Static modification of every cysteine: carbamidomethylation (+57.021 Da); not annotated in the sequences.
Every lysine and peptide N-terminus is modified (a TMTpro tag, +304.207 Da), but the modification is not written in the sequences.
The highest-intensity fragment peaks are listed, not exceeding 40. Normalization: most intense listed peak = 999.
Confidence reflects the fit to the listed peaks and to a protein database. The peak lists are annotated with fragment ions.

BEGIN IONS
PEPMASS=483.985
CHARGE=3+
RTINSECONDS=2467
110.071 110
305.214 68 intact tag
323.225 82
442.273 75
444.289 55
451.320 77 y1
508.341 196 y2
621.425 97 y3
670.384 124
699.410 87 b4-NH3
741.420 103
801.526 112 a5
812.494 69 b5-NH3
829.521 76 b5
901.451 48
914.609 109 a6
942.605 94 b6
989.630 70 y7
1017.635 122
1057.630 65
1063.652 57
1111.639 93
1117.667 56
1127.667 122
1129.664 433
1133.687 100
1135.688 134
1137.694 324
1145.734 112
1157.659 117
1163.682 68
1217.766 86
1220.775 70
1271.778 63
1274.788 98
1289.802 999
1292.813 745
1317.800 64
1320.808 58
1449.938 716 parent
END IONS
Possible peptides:
1. RPASLIGK [90%]
Modified residues: only the fixed ones | Explained intensity: 28% | Protein's organism: Rattus norvegicus | Observed mass: 1448.933 Da | Order taken from the database: P2-L5

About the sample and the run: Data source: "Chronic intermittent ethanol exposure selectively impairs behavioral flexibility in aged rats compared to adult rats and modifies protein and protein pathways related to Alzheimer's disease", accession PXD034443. The sample was prepared from Rattus norvegicus. Recorded for this sample: material: hippocampus; time: aged (70 weeks old at start); tmt mix: ethanol gavage and water gavage rats; fraction: 20. Cleaved with trypsin. Instrument for these spectra: Q Exactive HF.